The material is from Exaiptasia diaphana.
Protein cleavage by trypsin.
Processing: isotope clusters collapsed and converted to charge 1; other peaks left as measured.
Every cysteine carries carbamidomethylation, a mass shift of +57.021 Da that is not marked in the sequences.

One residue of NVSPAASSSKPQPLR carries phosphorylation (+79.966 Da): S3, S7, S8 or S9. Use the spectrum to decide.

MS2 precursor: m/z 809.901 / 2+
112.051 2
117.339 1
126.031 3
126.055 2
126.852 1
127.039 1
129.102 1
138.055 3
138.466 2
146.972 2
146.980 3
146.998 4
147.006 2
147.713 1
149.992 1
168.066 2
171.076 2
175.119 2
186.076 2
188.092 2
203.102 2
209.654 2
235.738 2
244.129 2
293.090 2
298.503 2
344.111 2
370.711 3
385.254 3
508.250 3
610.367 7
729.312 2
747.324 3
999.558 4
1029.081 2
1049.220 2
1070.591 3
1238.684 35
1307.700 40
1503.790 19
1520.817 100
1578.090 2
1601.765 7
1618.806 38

Answer: S3 (NVS[+79.9663]PAASSSKPQPLR). Agreement with y9 at 999.558, y10 at 1070.591 and y12 at 1238.684 is found for S3 but not for S7. The site that agrees with y9 at 999.558, y10 at 1070.591 and y12 at 1238.684 is S3 and not S8. When tested against y9 at 999.558, y10 at 1070.591 and y12 at 1238.684, the placement at S3 holds and the placement at S9 does not.

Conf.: firm, 99%
Explained peaks: [(175.12, "y1"), (385.25, "y3"), (610.37, "y5"), (999.56, "y9"), (1070.59, "y10"), (1238.68, "y12"), (1307.70, "y13-H3PO4")]